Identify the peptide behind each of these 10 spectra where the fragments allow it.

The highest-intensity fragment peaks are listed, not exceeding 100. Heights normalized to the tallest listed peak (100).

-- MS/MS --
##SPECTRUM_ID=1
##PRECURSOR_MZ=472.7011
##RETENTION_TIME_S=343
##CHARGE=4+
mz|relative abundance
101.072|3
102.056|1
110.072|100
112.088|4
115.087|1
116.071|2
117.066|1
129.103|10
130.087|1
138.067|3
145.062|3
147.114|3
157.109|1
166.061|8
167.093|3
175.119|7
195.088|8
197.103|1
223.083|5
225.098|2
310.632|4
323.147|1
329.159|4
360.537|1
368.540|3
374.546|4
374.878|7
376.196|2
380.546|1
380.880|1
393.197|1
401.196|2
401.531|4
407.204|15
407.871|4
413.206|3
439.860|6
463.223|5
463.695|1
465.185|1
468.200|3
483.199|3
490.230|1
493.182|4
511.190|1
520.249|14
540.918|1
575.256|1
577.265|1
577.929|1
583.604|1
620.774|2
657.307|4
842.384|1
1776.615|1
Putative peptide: [Formyl]-HGSGSGHSSSHGQHGSGSGR
Reliability: tentative, 45%
Other possibilities: HGS[Formyl]GSGHSSSHGQHGSGSGR [speculative, 15%]; HGSGS[Formyl]GHSSSHGQHGSGSGR [speculative, 15%]; something unlisted [speculative, 25%]
These differ only in where the modification sits.
Observed mass: 1886.775 Da
Annotation, assuming the first: 101.072 is immonium Q | 110.072 is immonium H | 112.088 is immonium R-17 | 117.066 is int(GS-28) | 138.067 is a1 | 145.062 is int(GS) | 157.109 is y1-18 | 166.061 is b1 | 175.119 is y1 | 195.088 is a2 | 197.103 is int(HS-28) | 223.083 is b2 | 225.098 is int(HS) | 323.147 is int(HGQ) | 329.159 is y7^2 | 376.196 is y4 | 463.223 is y5 | 468.200 is precursor-18^4 | 483.199 is a6 | 490.230 is y10^2 | 493.182 is b6-18 | 511.190 is b6 | 520.249 is y6 | 577.265 is y12^2 | 620.774 is y13^2 | 657.307 is y7 | 842.384 is y9

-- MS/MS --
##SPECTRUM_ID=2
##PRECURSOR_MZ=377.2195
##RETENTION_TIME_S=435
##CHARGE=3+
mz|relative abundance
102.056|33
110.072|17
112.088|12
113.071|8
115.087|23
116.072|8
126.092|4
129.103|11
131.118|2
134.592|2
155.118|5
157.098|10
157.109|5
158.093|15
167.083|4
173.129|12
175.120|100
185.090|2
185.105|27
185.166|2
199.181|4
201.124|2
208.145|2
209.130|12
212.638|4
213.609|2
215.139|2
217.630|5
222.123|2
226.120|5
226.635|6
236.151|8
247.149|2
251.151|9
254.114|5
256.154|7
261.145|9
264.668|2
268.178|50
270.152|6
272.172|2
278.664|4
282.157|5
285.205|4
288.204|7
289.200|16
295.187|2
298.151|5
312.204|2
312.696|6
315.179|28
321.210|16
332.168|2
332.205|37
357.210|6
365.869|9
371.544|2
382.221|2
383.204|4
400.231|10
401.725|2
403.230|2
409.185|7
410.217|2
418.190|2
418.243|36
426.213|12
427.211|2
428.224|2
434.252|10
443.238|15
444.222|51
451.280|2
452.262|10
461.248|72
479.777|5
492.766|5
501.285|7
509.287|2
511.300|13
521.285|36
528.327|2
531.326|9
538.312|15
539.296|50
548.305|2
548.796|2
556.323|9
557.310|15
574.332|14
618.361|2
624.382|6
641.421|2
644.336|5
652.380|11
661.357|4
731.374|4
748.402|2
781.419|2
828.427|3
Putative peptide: KRPSSLER[Deamidated]R
Reliability: good, 90%
Other possibilities: none in contention
Chemical formula: C46H84N18O15
Theoretical neutral mass: 1128.6364 Da
Observed mass: 1128.637 Da
Residues whose order the peaks leave open: none
Annotation: 102.056 is immonium E | 112.088 is immonium R-17 | 134.592 is b2-17^2 | 157.109 is y1-18 | 158.093 is y1-17 | 173.129 is int(SL-28) | 175.120 is y1 | 201.124 is int(SL) | 222.123 is y3-18^2 | 226.635 is b4-17^2 | 268.178 is b2-17 | 270.152 is b5-17^2 | 278.664 is b5^2 | 285.205 is b2 | 315.179 is y2-17 | 332.205 is y2 | 371.544 is precursor-17^3 | 428.224 is int(RPSS) | 443.238 is y3-18 | 444.222 is y3-17 | 451.280 is b4-18 | 452.262 is b4-17 | 461.248 is y3 | 492.766 is y8-17^2 | 501.285 is y8^2 | 528.327 is a5 | 538.312 is b5-18 | 539.296 is b5-17 | 556.323 is b5 | 557.310 is y4-17 | 574.332 is y4 | 644.336 is y5-17 | 652.380 is b6-17 | 661.357 is y5 | 731.374 is y6-17 | 748.402 is y6 | 781.419 is b7-17 | 828.427 is y7-17

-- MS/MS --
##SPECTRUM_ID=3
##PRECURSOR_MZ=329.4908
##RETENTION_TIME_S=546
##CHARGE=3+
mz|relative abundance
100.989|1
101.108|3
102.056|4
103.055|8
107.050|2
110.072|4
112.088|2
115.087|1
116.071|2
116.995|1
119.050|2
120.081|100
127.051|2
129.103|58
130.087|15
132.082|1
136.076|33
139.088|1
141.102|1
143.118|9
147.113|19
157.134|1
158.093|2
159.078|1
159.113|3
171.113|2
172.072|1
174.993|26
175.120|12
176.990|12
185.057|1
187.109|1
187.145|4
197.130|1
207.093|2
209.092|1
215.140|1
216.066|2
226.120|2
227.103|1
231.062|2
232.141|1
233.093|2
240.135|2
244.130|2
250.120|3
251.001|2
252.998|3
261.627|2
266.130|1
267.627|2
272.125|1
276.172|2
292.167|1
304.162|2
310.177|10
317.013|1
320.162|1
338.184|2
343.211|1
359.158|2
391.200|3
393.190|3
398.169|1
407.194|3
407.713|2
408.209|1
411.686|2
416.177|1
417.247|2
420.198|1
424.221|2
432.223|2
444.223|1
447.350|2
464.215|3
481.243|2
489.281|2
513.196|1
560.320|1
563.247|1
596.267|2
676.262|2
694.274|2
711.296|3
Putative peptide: FKDDGNYK
Reliability: firm, 99%
Other possibilities: none in contention
Chemical formula: C44H63N11O15
Theoretical neutral mass: 985.4505 Da
Observed mass: 985.451 Da
Specificity: one end was not made by the enzyme
Residues whose order the peaks leave open: none
Annotation: 101.108 is immonium K | 120.081 is immonium F | 129.103 is y1-18 | 130.087 is y1-17 | 136.076 is immonium Y | 147.113 is y1 | 172.072 is int(GN) | 231.062 is int(DD) | 244.130 is int(KD) | 276.172 is b2 | 292.167 is y2-18 | 310.177 is y2 | 359.158 is int(KDD) | 391.200 is b3 | 407.194 is y3-17 | 411.686 is y7-17^2 | 416.177 is int(KDDG) | 420.198 is y7^2 | 424.221 is y3 | 464.215 is y4-17 | 481.243 is y4 | 563.247 is b5 | 596.267 is y5 | 694.274 is y6-17 | 711.296 is y6

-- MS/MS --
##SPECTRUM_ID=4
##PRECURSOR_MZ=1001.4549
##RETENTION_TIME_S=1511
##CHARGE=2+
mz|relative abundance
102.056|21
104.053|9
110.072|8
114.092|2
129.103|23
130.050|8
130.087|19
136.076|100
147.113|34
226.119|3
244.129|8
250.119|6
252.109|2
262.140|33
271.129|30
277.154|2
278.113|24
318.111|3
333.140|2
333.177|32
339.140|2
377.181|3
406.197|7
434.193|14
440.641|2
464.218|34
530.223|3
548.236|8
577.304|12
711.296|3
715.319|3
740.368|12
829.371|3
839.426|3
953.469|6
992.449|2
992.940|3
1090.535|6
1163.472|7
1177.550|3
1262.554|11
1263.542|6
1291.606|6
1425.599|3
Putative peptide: [Formyl]-LEYNYNSHNVYIMADK
Reliability: good, 85%
Other possibilities: something unlisted [speculative, 15%]
Chemical formula: C89H128N22O29S
Theoretical neutral mass: 2000.8938 Da
Observed mass: 2000.895 Da
Residues whose order the peaks leave open: L1-E2
Annotation: 102.056 is immonium E | 104.053 is immonium M | 110.072 is immonium H | 114.092 is a1 | 129.103 is y1-18 | 130.087 is y1-17 | 136.076 is immonium Y | 147.113 is y1 | 244.129 is y2-18 | 250.119 is int(YN-28) | 252.109 is int(HN) | 262.140 is y2 | 271.129 is b2 | 277.154 is int(YI) | 278.113 is int(YN) | 318.111 is int(MAD) | 333.177 is y3 | 339.140 is int(NSH) | 377.181 is int(NVY) | 406.197 is a3 | 434.193 is b3 | 464.218 is y4 | 530.223 is b4-18 | 548.236 is b4 | 577.304 is y5 | 711.296 is b5 | 740.368 is y6 | 839.426 is y7 | 953.469 is y8 | 992.449 is precursor-18^2 | 992.940 is precursor-17^2 | 1090.535 is y9 | 1163.472 is b9 | 1177.550 is y10 | 1262.554 is b10 | 1291.606 is y11 | 1425.599 is b11

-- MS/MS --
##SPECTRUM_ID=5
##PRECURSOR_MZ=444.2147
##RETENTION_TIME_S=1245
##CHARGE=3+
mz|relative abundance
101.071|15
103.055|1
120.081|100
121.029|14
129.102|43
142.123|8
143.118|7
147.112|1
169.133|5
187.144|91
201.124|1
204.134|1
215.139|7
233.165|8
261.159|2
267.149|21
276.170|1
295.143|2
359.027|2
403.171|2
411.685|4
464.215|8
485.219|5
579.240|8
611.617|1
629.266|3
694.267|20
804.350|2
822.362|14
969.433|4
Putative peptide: TIFFKDDGN[Ammonia-loss]YK
Reliability: fair, 70%
Other possibilities: something unlisted [speculative, 30%]
Observed mass: 1329.622 Da
Annotation: 120.081 is immonium F | 129.102 is y1-18 | 147.112 is y1 | 187.144 is a2 | 215.139 is b2 | 233.165 is int(IF-28) | 261.159 is int(IF) | 267.149 is int(FF-28) | 276.170 is int(FK) | 295.143 is int(FF) | 403.171 is y7-17^2 | 411.685 is y7^2 | 464.215 is y4 | 485.219 is y8^2 | 579.240 is y5 | 694.267 is y6 | 804.350 is y7-18 | 822.362 is y7 | 969.433 is y8

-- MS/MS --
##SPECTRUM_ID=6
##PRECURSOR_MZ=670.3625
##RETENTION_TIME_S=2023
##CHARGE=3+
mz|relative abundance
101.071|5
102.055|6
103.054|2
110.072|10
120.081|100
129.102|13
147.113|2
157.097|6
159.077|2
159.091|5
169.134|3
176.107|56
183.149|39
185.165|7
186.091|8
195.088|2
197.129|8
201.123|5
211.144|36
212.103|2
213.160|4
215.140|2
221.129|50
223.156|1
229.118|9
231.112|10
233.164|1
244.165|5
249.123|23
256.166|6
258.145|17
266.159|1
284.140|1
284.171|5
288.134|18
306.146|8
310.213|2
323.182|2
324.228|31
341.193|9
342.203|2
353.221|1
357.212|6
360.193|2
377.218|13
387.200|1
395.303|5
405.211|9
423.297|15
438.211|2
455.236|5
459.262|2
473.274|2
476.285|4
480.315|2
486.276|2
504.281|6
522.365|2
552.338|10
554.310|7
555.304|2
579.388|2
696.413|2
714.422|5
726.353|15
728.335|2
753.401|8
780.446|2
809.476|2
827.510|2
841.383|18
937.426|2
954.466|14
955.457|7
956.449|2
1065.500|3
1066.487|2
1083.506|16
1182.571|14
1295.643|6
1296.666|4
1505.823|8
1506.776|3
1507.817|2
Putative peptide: FTGVVPILVELDGDVNGHK
Reliability: firm, 99%
Other possibilities: none in contention
Chemical formula: C91H145N23O28
Theoretical neutral mass: 2008.0629 Da
Observed mass: 2008.066 Da
Specificity: one end was not made by the enzyme
Residues whose order the peaks leave open: F1-T2, P6-I7, G13-D14
Annotation: 102.055 is immonium E | 110.072 is immonium H | 120.081 is immonium F | 129.102 is y1-18 | 147.113 is y1 | 157.097 is int(GV) | 159.077 is int(TG) | 169.134 is int(VP-28) | 183.149 is int(PI-28) | 185.165 is int(LV-28) | 195.088 is int(GH) | 197.129 is int(VP) | 201.123 is int(VE-28) | 211.144 is int(PI) | 213.160 is int(LV) | 221.129 is a2 | 229.118 is int(VE) | 231.112 is b2-18 | 249.123 is b2 | 256.166 is int(GVV) | 258.145 is int(TGV) | 266.159 is y2-18 | 284.171 is y2 | 288.134 is b3-18 | 306.146 is b3 | 310.213 is int(VPI) | 323.182 is y3-18 | 324.228 is int(PIL) | 341.193 is y3 | 342.203 is int(LVE) | 353.221 is int(GVVP) | 357.212 is int(TGVV) | 377.218 is a4 | 387.200 is b4-18 | 405.211 is b4 | 423.297 is int(VPIL) | 438.211 is y4-17 | 455.236 is y4 | 476.285 is a5 | 486.276 is b5-18 | 504.281 is b5 | 552.338 is int(PILVE) | 554.310 is y5 | 696.413 is b7-18 | 714.422 is b7 | 726.353 is y7 | 753.401 is y14^2 | 827.510 is b8 | 841.383 is y8 | 937.426 is y9-17 | 954.466 is y9 | 1065.500 is y10-18 | 1066.487 is y10-17 | 1083.506 is y10 | 1182.571 is y11 | 1295.643 is y12

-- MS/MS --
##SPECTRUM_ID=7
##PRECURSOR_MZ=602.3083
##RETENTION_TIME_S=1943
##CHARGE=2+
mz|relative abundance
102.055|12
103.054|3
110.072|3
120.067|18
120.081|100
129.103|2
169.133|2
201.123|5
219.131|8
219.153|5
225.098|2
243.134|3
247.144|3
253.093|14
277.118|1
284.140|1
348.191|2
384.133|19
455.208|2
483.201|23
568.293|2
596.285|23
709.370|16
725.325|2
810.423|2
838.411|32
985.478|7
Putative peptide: DHMVLLEFVT
Reliability: firm, 99%
Other possibilities: none in contention
Chemical formula: C55H86N12O16S
Theoretical neutral mass: 1202.6005 Da
Observed mass: 1202.602 Da
Specificity: one end was not made by the enzyme
Residues whose order the peaks leave open: D1-H2
Annotation: 102.055 is y1-18 | 110.072 is immonium H | 120.067 is y1 | 120.081 is immonium F | 201.123 is y2-18 | 219.131 is y2 | 225.098 is a2 | 243.134 is int(LE) | 247.144 is int(FV) | 253.093 is b2 | 277.118 is int(EF) | 348.191 is y3-18 | 384.133 is b3 | 455.208 is a4 | 483.201 is b4 | 568.293 is a5 | 596.285 is b5 | 709.370 is b6 | 838.411 is b7 | 985.478 is b8

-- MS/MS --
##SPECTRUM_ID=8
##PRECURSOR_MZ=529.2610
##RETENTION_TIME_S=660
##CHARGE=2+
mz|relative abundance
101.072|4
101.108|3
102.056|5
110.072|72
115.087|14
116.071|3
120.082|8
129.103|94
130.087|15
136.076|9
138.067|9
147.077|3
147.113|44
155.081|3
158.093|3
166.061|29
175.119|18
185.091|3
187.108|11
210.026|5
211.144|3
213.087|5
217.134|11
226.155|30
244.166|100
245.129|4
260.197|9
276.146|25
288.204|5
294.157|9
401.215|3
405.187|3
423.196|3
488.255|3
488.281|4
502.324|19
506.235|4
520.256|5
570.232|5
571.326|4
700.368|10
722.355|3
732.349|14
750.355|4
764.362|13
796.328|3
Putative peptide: [Formyl]-HKEM[Oxidation]PFPK
Reliability: good, 85%
Other possibilities: HK[Formyl]EM[Oxidation]PFPK [speculative, 5%]
These differ only in where the modification sits.
Chemical formula: C48H72N12O13S
Theoretical neutral mass: 1056.5063 Da
Observed mass: 1056.507 Da
Residues whose order the peaks leave open: P5-F6
Annotation, assuming the first: 101.108 is immonium K | 102.056 is immonium E | 110.072 is immonium H | 120.082 is immonium F | 129.103 is y1-18 | 130.087 is y1-17 | 138.067 is a1 | 147.113 is y1 | 166.061 is b1 | 217.134 is int(PF-28) | 226.155 is y2-18 | 244.166 is y2 | 245.129 is int(PF) | 276.146 is b2-18 | 294.157 is b2 | 405.187 is b3-18 | 423.196 is b3 | 488.281 is y4 | 506.235 is b4-64 | 520.256 is precursor-18^2 | 570.232 is b4 | 571.326 is y5-64 | 700.368 is y6-64 | 750.355 is b6-64 | 764.362 is y6

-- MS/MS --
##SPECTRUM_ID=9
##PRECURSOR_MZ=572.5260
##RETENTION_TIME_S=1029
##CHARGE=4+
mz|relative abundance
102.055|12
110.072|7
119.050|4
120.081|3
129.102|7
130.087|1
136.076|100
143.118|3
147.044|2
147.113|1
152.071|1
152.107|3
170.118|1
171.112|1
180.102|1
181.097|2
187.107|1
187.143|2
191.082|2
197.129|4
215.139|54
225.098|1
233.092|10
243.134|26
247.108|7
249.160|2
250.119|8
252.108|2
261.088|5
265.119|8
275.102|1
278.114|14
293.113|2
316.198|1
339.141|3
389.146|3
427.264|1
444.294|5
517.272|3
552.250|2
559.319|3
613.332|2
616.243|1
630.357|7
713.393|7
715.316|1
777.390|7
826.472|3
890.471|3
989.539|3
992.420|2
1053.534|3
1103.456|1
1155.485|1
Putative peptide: LEYNYNSHNVYIMADK[Carbamidomethyl]QK
Reliability: speculative, 30%
Other possibilities: LEYNYNSHNVYIM[Carbamidomethyl]ADKQK [speculative, 10%]; something unlisted [tentative, 60%]
These differ only in where the modification sits.
Observed mass: 2286.075 Da
Annotation, assuming the first: 102.055 is immonium E | 110.072 is immonium H | 129.102 is y1-18 | 130.087 is y1-17 | 136.076 is immonium Y | 147.113 is y1 | 215.139 is a2 | 225.098 is int(SH) | 243.134 is b2 | 250.119 is int(YN-28) | 252.108 is int(HN) | 265.119 is int(EY-28) | 275.102 is int(EY-18) | 278.114 is int(YN) | 293.113 is int(EY) | 339.141 is int(NSH) | 777.390 is y6 | 890.471 is y7 | 1053.534 is y8

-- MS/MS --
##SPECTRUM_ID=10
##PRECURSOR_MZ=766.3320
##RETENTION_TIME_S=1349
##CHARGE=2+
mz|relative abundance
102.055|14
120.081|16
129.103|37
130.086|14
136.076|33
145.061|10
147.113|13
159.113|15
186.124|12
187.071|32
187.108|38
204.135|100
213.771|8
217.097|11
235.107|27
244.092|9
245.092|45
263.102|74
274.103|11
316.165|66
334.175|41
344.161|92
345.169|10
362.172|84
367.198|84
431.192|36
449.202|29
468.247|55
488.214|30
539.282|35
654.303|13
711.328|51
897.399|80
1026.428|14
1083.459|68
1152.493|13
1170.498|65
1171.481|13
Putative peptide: [Formyl]-FSVSGEGEGDATYGK
Reliability: good, 85%
Other possibilities: something unlisted [speculative, 15%]
Chemical formula: C65H94N16O27
Theoretical neutral mass: 1530.6474 Da
Observed mass: 1530.649 Da
Residues whose order the peaks leave open: F1-S2, G7-E8
Annotation: 102.055 is immonium E | 120.081 is immonium F | 129.103 is y1-18 | 130.086 is y1-17 | 136.076 is immonium Y | 145.061 is int(SG) | 147.113 is y1 | 186.124 is y2-18 | 187.071 is int(GE) | 187.108 is y2-17 | 204.135 is y2 | 235.107 is a2 | 244.092 is int(GEG) | 245.092 is b2-18 | 263.102 is b2 | 274.103 is int(SGE) | 334.175 is a3 | 344.161 is b3-18 | 362.172 is b3 | 367.198 is y3 | 431.192 is b4-18 | 449.202 is b4 | 468.247 is y4 | 488.214 is b5-18 | 539.282 is y5 | 654.303 is y6 | 711.328 is y7 | 897.399 is y9 | 1026.428 is y10 | 1083.459 is y11 | 1152.493 is y12-18 | 1170.498 is y12

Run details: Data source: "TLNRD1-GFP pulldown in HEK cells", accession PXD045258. Taxonomy: Homo sapiens. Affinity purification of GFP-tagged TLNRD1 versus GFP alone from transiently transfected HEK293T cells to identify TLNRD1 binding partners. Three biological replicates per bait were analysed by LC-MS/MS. Recorded for this sample: strain: HEK293T; material: cell lysate; genotype: transient expression of GFP; treatment: GFP bait (control); medium: DMEM with 10% fetal bovine serum; extract: GFP-Trap pulldown. The peptides result from digestion with trypsin. The measurements used Orbitrap Fusion Lumos as the mass spectrometer and HCD for fragmentation.